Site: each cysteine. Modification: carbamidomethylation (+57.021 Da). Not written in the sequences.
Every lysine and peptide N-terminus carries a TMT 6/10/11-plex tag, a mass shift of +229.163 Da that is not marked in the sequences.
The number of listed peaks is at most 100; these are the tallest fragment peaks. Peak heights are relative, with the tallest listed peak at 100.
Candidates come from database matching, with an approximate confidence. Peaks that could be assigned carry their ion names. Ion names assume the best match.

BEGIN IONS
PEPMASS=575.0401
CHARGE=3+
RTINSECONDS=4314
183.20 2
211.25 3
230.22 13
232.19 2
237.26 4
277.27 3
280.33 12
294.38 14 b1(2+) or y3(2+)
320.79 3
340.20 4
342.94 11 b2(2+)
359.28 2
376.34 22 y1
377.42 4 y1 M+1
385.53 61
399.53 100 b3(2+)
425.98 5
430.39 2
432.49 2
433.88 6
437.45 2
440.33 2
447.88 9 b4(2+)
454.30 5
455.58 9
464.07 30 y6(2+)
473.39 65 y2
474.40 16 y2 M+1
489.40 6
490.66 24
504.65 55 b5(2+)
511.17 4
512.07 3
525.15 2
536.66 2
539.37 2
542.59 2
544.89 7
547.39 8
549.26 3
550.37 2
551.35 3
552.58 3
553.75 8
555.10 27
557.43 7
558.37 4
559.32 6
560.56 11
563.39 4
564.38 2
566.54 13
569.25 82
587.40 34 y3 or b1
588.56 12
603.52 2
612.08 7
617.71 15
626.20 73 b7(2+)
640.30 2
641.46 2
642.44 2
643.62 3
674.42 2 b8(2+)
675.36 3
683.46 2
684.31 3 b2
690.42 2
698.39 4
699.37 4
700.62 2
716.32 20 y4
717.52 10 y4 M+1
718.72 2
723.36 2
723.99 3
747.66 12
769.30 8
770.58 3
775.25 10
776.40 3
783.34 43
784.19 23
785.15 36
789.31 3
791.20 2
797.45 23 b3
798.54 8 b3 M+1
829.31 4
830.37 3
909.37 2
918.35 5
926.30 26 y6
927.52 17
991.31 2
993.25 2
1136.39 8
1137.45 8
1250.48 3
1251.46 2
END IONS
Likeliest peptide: KPIPLENPK
Confidence: very strong, 99%
PTMs: only the fixed ones
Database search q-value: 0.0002
Precursor neutral mass: 1722.098 Da

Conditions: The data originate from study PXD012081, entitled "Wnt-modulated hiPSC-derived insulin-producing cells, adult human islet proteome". The sample under study is from Homo sapiens. Experimental condition: run type: fraction series; material: hiPSC-derived pancreatic endocrine cells and adult pancreatic islets (mixed in TMT pool); extract: basic pH reversed-phase peptide fraction. Digest: trypsin. Which instrument and fragmentation? Orbitrap Fusion and CID. The fragment scans are low resolution (about ±0.5 m/z).